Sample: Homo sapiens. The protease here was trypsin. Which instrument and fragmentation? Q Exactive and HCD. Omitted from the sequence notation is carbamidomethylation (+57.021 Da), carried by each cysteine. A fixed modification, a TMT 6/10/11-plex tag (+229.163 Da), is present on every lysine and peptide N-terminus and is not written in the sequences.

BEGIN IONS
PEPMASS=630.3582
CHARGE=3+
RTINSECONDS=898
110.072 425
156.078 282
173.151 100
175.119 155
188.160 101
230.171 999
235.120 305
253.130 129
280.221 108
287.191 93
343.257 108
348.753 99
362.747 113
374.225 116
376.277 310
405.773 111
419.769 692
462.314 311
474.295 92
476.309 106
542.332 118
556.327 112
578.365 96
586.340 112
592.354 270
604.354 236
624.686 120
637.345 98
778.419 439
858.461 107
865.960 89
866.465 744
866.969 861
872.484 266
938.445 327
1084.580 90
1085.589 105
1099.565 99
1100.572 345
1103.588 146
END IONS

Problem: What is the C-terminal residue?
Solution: That is lysine (K).

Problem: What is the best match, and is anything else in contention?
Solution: KHNLCGESEK, confident, 99%

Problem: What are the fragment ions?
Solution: cleaved tag (230.17), b3^2 (419.77), y5 (778.42), imm(H) (110.07), y6 (938.45), y1 (376.28), y3 (592.35), prec-NH3^3 (624.69), b2^2 (362.75), b5^2 (556.33), b4^2 (476.31)

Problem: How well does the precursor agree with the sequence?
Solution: Expected m/z 630.3554; deviation +4.4 ppm.

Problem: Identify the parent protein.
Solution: Glutathione S-transferase Mu 2 (GSTM2, P28161), residues 83 to 92.

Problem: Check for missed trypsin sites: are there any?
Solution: 1, located after K1.

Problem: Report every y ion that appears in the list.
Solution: y1, y3, y5 and y6.